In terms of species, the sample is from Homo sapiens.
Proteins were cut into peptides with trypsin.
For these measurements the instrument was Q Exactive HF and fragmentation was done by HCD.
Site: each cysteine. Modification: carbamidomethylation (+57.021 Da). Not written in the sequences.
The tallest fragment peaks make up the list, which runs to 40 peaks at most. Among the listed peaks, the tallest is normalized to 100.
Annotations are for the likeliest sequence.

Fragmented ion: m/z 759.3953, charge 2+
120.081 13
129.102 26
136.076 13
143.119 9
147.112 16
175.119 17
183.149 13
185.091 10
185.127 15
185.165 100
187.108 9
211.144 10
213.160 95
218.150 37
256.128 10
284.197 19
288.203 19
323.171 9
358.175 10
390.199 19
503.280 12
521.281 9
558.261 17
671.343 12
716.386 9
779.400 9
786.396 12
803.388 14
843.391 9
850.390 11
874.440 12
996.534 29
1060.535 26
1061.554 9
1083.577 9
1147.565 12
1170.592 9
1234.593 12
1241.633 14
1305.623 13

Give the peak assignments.
129.102,y1-H2O
147.112,y1
183.149,int. PI-CO
185.091,int. SP
185.127,int. LA
185.165,a2
211.144,int. PI
213.160,b2
218.150,y2
284.197,b3
390.199,y4
503.280,y5
558.261,int. PIM[Oxidation]EA
671.343,int. PIM[Oxidation]EAI
786.396,y8-CH4SO
850.390,y8
996.534,y10-CH4SO
1060.535,y10
1147.565,y11
1170.592,y12-CH4SO
1234.593,y12
1241.633,y13-CH4SO
1305.623,y13

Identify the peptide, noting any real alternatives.
VLASSPIM[Oxidation]EAIGN[Deamidated]AK (secure)

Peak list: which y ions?
y1, y2, y4, y5, y8, y10, y11, y12 and y13.